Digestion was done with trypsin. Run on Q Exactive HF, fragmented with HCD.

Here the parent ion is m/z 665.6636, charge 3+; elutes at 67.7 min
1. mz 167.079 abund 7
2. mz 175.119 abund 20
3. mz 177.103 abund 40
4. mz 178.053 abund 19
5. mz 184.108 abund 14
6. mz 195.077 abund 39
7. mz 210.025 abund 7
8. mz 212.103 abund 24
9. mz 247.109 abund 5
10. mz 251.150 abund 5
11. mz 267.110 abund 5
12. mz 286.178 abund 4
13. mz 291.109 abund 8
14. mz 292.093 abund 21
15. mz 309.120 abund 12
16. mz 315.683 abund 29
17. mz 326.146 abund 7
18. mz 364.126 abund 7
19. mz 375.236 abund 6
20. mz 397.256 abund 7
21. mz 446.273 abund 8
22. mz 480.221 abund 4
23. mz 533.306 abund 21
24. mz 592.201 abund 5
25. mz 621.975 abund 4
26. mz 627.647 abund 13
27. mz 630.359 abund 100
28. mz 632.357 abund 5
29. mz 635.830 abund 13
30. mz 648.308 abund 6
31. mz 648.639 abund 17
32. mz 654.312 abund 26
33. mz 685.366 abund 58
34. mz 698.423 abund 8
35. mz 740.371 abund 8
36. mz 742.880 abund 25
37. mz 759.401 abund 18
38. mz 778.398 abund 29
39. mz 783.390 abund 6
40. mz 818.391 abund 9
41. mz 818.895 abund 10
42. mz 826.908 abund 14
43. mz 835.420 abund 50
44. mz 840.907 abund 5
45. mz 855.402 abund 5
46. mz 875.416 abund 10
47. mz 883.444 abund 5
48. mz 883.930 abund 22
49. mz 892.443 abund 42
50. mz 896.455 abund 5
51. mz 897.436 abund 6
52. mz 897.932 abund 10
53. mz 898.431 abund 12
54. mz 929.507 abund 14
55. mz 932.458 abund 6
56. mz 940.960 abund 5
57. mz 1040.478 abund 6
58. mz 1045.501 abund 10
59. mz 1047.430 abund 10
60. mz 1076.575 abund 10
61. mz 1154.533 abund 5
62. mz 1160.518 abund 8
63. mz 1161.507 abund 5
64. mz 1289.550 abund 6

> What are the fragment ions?
175.119 (y1 +R); 375.236 (y3 +SI); 446.273 (y4 +A); 533.306 (y5 +S); 630.359 (y6 +P); 315.683 (y6 2+); 759.401 (y7 +E); 929.507 (y9 +GL); 1076.575 (y10 +F); 635.830 (y11 2+ +H[+57.0215]); 685.366 (y12 2+ +V); 742.880 (y13 2+ +D); 778.398 (y14 2+ +A); 835.420 (y15 2+ +N); 892.443 (y16 2+ +N); 940.960 (y17 2+ +P); 627.647 (y17 3+); 212.103 (b2 +NP); 326.146 (b3 +N); 826.908 (y15-NH3 2+); 883.444 (y16-H2O 2+); 883.930 (y16-NH3 2+); 932.458 (y17-NH3 2+); 195.077 (b2-NH3); 309.120 (b3-NH3); 184.108 (a2); 480.221 (int. ADVH[+57.0215])

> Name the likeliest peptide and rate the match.
  NPNNADVH[+57.0215]FGLEPSASIR | high, 90%